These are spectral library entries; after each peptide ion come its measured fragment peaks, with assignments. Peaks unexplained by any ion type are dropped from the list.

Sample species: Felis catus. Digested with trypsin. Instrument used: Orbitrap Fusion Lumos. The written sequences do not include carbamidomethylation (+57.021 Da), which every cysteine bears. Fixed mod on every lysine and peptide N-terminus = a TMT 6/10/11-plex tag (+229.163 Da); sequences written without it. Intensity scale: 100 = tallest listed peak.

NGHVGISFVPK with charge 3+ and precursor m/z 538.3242
110.0711, 24.0 immonium H
120.0806, 12.1 immonium F
230.1700, 53.4 tag ion
269.6506, 22.7 b3^2
319.1841, 17.0 b4^2
347.6954, 55.1 b5^2
376.2756, 71.5 y1
401.2347, 7.3 b2
404.2377, 15.6 b6^2
438.7483, 54.2 b7-H2O^2
447.7537, 13.6 b7^2
473.3286, 100.0 y2
510.2990, 15.1 a3
512.2809, 7.9 b8-H2O^2
572.3940, 8.9 y3
637.3592, 19.6 b4
694.3831, 10.5 b5
806.4938, 14.1 y5
Match probability: 0.99

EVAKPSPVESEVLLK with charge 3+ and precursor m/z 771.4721
230.1698, 100.0 tag ion
376.2756, 56.5 y1
806.4546, 38.7 b11^2
855.9890, 31.5 b12^2
904.0079, 31.7 b13-NH3^2
912.5237, 35.7 b13^2
917.5979, 32.5 y6
1046.6340, 45.4 y7
1426.8429, 47.4 y11
Match probability: 0.98

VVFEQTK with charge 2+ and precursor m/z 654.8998
120.0806, 4.3 immonium F
230.1698, 100.0 tag ion
301.2434, 32.7 a1
329.2384, 75.5 b1
376.2756, 64.5 y1
400.3121, 8.4 a2
428.3065, 51.2 b2
477.3232, 23.3 y2
575.3757, 15.0 b3
605.3822, 28.4 y3
645.8942, 13.8 precursor-H2O^2
646.3870, 5.8 precursor-NH3^2
676.4221, 7.0 a4
704.4181, 29.3 b4
716.4156, 7.4 y4-H2O
734.4235, 24.7 y4
832.4763, 19.8 b5
881.4916, 60.5 y5
933.5240, 6.8 b6
980.5596, 81.8 y6
Match probability: 0.99

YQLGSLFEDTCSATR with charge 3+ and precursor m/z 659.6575
101.0706, 10.7 immonium Q
120.0806, 65.9 immonium F
136.0754, 23.3 immonium Y
175.1187, 19.0 y1
230.1699, 100.0 tag ion
276.1671, 11.2 y2
434.2332, 17.0 y4
521.2928, 38.7 b2
594.2688, 18.3 y5
691.3966, 30.4 b4
695.3146, 44.8 y6
760.4191, 41.8 b5-H2O
778.4302, 79.1 b5
810.3423, 41.2 y7
873.5056, 21.5 b6-H2O
891.5132, 56.4 b6
921.3753, 16.5 y8-H2O
939.3832, 41.9 y8
1086.4500, 37.3 y9
Match probability: 0.99

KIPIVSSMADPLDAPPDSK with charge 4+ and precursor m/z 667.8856
104.0527, 2.5 immonium M
183.1488, 6.8 internal IP-CO
211.1434, 3.4 internal IP
213.0863, 4.0 internal DP
230.1699, 8.1 tag ion
326.1708, 26.6 internal DPL
329.1918, 2.6 y4-H2O^2
338.1970, 16.9 y4^2
350.7601, 4.3 b2^2
376.2752, 8.2 y1
386.7236, 61.5 y5^2
397.2070, 2.4 internal ADPL
441.1997, 4.2 internal DPLD
455.8281, 12.1 b4^2
463.3076, 23.4 y2
505.3624, 9.4 b5^2
548.8793, 9.8 b6^2
578.3347, 12.9 y3
583.3889, 15.1 b7-H2O^2
587.4285, 9.5 b1
592.3940, 27.4 b7^2
648.9085, 4.5 b8-H2O^2
657.9135, 11.5 b8^2
675.3868, 42.6 y4
693.4326, 12.5 b9^2
700.5126, 7.3 b2
741.9385, 7.6 b10-H2O^2
750.9462, 100.0 b10^2
754.4295, 3.7 y5-H2O
772.4395, 27.9 y5
799.4697, 2.6 b11^2
843.4742, 4.3 y6
910.6469, 4.0 b4
913.5289, 12.3 b13^2
949.0513, 2.3 b14^2
958.5034, 4.6 y7
1009.7151, 4.6 b5
1183.7853, 3.8 b7
1385.8601, 3.1 b9
1500.8740, 6.7 b10
Match probability: 0.99